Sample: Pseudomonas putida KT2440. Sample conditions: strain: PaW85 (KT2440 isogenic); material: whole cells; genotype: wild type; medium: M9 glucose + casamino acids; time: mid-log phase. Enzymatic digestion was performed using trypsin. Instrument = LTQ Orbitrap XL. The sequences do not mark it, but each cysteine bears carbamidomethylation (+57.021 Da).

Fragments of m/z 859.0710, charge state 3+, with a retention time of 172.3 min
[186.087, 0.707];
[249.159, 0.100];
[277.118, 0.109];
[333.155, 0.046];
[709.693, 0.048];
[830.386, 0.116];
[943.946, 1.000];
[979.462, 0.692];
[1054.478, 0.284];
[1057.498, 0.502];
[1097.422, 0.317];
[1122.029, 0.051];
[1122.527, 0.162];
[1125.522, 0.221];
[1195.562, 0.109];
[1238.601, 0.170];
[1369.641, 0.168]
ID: GQFEGVAPAYWMLASHSCTVHAR (90%)
Formula: C114H167N33O32S2 | Calculated mass: 2574.1896 Da | Precursor mass error: +0.6 ppm | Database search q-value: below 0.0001 | Protein match: Uncharacterized protein (PP_0020, Q88RV9) | Order not shown by the fragments: G1-Q2, G5-V6, P8-W11, S15-H16, S17-R23
Peak assignments: 830.386 is y_7+, 1054.478 is y_9+ +SH, 1125.522 is y_10+ +A, 1238.601 is y_11+ +L, 1369.641 is y_12+ +M, 943.946 is y_16++, 979.462 is y_17++ +A, 1057.498 is y_19++ +GV, 1122.029 is y_20++ +E, 1195.562 is y_21++ +F, 186.087 is b_2+ +GQ, 333.155 is b_3+ +F, 277.118 is internal-FE